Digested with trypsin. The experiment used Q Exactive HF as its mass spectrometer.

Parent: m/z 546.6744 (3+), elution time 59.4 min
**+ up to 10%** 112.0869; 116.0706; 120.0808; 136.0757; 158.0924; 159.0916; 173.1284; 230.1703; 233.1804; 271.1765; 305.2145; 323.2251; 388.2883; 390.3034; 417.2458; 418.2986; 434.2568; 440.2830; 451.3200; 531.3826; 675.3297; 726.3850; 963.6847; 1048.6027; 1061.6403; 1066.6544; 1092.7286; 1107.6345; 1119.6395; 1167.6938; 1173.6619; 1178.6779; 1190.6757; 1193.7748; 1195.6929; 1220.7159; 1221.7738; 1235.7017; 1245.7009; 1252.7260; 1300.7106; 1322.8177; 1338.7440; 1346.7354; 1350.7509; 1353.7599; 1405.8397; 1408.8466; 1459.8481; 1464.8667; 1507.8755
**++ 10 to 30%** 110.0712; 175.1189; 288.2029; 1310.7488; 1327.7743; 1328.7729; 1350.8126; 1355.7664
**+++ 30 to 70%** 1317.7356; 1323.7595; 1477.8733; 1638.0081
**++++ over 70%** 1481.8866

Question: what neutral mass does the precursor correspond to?
Computed: 1637.001 Da. Method: (m/z − 1.00728) × 3.

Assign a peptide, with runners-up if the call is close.
(tmtpro)-LLK(tmtpro)EEELR, 0.99

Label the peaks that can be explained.
1638.0081 p; 288.2029 y2; 1350.8126 b6; 175.1189 y1; 1221.7738 b5; 1092.7286 b4; 418.2986 b1; 305.2145 cleaved tag; 963.6847 b3; 417.2458 y3; 1322.8177 a6; 158.0924 y1-NH3; 1107.6345 y6; 531.3826 b2; 271.1765 y2-NH3; 675.3297 y5; 390.3034 a1; 1220.7159 y7; 1193.7748 a5; 112.0869 imm(R-NH3)

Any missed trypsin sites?
Yes; the enzyme missed 1, after K3.

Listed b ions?
b1, b2, b3, b4, b5 and b6.

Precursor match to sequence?
Since the calculated m/z is 546.6742, the error works out to +0.3 ppm.

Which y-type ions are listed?
y1, y2, y3, y5, y6 and y7.